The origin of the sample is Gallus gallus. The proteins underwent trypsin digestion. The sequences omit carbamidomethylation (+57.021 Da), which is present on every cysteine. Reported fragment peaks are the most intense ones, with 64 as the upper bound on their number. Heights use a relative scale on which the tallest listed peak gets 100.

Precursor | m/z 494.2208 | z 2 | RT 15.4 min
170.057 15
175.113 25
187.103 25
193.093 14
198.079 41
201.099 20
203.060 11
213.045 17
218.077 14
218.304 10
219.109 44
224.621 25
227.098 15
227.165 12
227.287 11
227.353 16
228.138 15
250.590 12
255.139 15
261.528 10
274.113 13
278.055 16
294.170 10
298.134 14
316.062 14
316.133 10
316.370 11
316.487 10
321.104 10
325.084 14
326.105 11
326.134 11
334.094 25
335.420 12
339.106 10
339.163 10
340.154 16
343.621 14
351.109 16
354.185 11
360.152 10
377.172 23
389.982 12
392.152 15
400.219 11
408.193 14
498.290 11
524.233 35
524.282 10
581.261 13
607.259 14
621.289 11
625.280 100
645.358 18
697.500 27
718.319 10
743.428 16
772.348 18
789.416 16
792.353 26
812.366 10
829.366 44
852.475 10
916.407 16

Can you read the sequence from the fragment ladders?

Precursor m/z = 494.2208, charge = 2+, neutral mass = 986.427 Da.

Reading the y ions from the C-terminus, with water plus a proton (19.018) as the start:
y1 175.113: +156.095 = R
y3 377.172: +202.059 = possibly A + M, or D + S (order not shown)
y4 524.233: +147.061 = F
y5 625.280: +101.047 = T
y6 772.348: +147.068 = F
y7 829.366: +57.018 = G
y8 916.407: +87.041 = S
The gap from the last y ion to the whole peptide (MH+) is 71.03, which corresponds to A

What the steps support is ASGFTF{202.059}R; they leave the rest open.

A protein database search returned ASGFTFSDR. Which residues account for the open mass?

SD accounts for the 202.059 gap (calc. 202.059).
The peptide's calculated mass is 986.446 Da.

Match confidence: 99%
Annotation: y1 (175.113), b3-H2O (198.079), y3-NH3 (360.152), y3 (377.172), y4 (524.233), y5-H2O (607.259), y5 (625.280), y6 (772.348), y7 (829.366), y8 (916.407)